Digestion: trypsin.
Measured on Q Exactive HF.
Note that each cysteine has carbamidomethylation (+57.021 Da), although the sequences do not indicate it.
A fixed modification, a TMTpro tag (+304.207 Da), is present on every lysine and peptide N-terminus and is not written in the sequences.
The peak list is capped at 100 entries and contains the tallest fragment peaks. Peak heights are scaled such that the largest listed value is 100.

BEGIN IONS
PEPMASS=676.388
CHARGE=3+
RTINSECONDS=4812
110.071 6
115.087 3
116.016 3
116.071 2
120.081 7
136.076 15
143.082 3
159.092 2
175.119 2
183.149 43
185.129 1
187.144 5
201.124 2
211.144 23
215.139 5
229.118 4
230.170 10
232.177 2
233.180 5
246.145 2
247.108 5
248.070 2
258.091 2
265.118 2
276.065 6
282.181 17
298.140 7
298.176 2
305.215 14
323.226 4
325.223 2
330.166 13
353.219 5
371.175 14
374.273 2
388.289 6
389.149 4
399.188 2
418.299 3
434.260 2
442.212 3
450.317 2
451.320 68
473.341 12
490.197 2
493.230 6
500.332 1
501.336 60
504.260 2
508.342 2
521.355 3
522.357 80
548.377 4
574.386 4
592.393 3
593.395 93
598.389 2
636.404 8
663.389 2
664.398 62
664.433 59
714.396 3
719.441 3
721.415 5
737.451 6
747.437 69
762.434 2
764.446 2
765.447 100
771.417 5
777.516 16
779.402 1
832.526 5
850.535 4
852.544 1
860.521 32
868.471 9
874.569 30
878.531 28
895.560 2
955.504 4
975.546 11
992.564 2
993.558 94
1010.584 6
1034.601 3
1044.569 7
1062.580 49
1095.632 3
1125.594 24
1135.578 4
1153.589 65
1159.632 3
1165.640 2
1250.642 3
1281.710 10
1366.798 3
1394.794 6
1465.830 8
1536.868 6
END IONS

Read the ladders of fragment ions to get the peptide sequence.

A neutral mass of 2026.142 Da follows from the precursor at m/z 676.388 with charge 3+.

The y series goes from the C-terminus, and its starting value is water plus a proton (19.018):
y1 451.320: +432.302 = K(+304.21)
y2 522.357: +71.037 = A
y3 593.395: +71.038 = A
y4 664.433: +71.038 = A
y5 777.516: +113.083 = L/I
y6 874.569: +97.053 = P
y7 1034.601: +160.032 = C(+57.02)
Beyond the last y ion, up to the whole peptide (MH+): 992.55 = a gap, not read here

Take a proton (1.007) as the start and read the b series from the N-terminus:
b2 501.336: +500.329 = possibly P + V, after taking off the terminal +304.21
b3 664.398: +163.062 = Y
b4 765.447: +101.049 = T
b5 878.531: +113.084 = L/I
b6 993.558: +115.027 = D
b7 1153.589: +160.031 = C(+57.02)
b8 1250.642: +97.053 = P

Partial sequence: {500.329}YTLDCPLAAAK. Any L could be I.

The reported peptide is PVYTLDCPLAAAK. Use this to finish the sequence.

(tmtpro)-PV accounts for the 500.329 gap (calc. 500.328).
Calculated mass 2026.142 Da; observed 2026.142 Da.

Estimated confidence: high, 99%
Peak assignments: 115.09 int AA-CO, 136.08 imm. Y, 143.08 int AA, 183.15 int PL-CO, 185.13 int LA, 187.14 int TL-CO, 201.12 int LD-CO, 211.14 int PL, 215.14 int TL, 229.12 int LD, 247.11 int YT-H2O, 248.07 int DC-CO, 258.09 int CP, 265.12 int YT, 276.07 int DC, 282.18 int PLA, 305.22 tag ion, 330.17 int TLD, 353.22 int PLAA, 371.18 int CPL, 374.27 a1, 389.15 int LDC, 442.21 int CPLA, 451.32 y1, 473.34 a2, 490.20 int TLDC, 493.23 int YTLD, 501.34 b2, 522.36 y2, 593.40 y3, 636.40 a3, 664.40 b3, 664.43 y4, 737.45 a4, 747.44 b4-H2O, 765.45 b4, 777.52 y5, 850.54 a5, 860.52 b5-H2O, 874.57 y6, 878.53 b5, 975.55 b6-H2O, 993.56 b6, 1034.60 y7, 1125.59 a7, 1135.58 b7-H2O, 1153.59 b7, 1250.64 b8